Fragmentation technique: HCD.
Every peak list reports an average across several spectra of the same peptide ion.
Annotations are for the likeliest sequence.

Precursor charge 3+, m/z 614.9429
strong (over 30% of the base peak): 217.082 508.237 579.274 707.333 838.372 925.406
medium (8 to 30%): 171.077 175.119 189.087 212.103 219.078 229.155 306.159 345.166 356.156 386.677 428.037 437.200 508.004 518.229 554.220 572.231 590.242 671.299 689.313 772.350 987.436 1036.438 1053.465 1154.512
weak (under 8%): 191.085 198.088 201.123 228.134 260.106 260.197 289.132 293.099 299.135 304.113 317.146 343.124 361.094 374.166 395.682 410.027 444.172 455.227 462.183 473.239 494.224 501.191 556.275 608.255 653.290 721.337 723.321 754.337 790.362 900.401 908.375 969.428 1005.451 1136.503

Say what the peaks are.
y1+ 175.119, y2+ 306.159, y3+ 437.200, y4+ 508.237, y5+ 579.274, y6+ 707.333, y7+ 838.372, y8+ 925.406, y9+ 1053.465, y10+ 1154.512, b2+ 217.082, b3+ 304.113, b5+ 462.183, b7+ 590.242, b8+ 689.313, b9+ 790.362, b11+ 1005.451, y2-NH3+ 289.132, y8-NH3+ 908.375, y9-NH3+ 1036.438, y9-H2O++ 518.229, b4-H2O+ 343.124, b5-H2O+ 444.172, b6-H2O+ 501.191, b7-H2O+ 572.231, b8-H2O+ 671.299, b9-H2O+ 772.350, b10-H2O+ 900.401, b11-H2O+ 987.436, a2+ 189.087, internal SM-CO 191.085, internal VT 201.123, internal SM 219.078, internal GAV 228.134, internal MQ 260.106, internal TQS-H2O 299.135, internal TQS 317.146

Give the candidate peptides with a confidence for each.
TDSGTGAVTQSMQAAMMR, probability 99%

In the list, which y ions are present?
y1, y2, y3, y4, y5, y6, y7, y8, y9 and y10.

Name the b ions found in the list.
b2, b3, b5, b7, b8, b9 and b11.

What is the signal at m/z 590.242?
m/z: 590.242 | Ion: b7+ | Description: the first 7 residues (TDSGTGA), charge 1+

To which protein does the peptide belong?
Tryptophanase (tnaA, P0A853), residues 52 to 69.